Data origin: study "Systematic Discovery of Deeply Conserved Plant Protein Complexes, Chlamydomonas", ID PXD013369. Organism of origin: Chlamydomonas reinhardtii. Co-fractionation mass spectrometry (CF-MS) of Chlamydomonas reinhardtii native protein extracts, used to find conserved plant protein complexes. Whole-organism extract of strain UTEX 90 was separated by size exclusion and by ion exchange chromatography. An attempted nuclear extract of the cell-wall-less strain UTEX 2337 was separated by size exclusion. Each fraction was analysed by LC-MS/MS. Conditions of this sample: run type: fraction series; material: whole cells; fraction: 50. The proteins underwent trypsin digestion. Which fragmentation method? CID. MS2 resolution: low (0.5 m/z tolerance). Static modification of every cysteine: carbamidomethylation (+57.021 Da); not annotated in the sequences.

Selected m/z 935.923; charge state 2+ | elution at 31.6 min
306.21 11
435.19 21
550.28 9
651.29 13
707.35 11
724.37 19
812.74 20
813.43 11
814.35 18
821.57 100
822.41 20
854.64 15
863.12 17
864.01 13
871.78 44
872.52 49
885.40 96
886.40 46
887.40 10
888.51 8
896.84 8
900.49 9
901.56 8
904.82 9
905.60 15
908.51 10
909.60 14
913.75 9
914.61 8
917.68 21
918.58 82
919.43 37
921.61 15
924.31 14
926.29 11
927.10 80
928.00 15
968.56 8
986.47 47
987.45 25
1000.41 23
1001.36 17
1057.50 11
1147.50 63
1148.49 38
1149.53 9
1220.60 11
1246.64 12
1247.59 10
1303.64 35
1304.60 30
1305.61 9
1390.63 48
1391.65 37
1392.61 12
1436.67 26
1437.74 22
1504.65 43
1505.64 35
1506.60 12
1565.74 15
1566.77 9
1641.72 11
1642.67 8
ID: KTHNSGVFDAYTDEMR
Confidence: almost certain
Other contenders: none found
Formula: C79H119N23O28S
Explained intensity: 68%
Backbone bonds with an ion: 13 of 15
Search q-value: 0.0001
Precursor neutral mass: 1869.831 Da
Residues the ladder does not order: T12-D13, M15-R16
Interpreted peaks: 306.21 = y2, 435.19 = y3, 651.29 = y5, 814.35 = y6, 885.40 = y7, 1000.41 = y8, 1147.50 = y9, 1246.64 = y10, 1303.64 = y11, 1390.63 = y12, 1504.65 = y13, 1641.72 = y14, 821.57 = y14^2, 871.78 = y15^2, 724.37 = b7, 986.47 = b9, 1057.50 = b10, 1220.60 = b11, 1436.67 = b13, 1565.74 = b14, 707.35 = b7-17, 968.56 = b9-18, 550.28 = y4 or b5-18, 927.10 = p-18^2, 886.40 = y7 13C, 987.45 = b9 13C, 1001.36 = y8 13C, 1148.49 = y9 13C, 1247.59 = y10 13C, 1304.60 = y11 13C, 1391.65 = y12 13C, 1437.74 = b13 13C, 1505.64 = y13 13C, 1566.77 = b14 13C, 1642.67 = y14 13C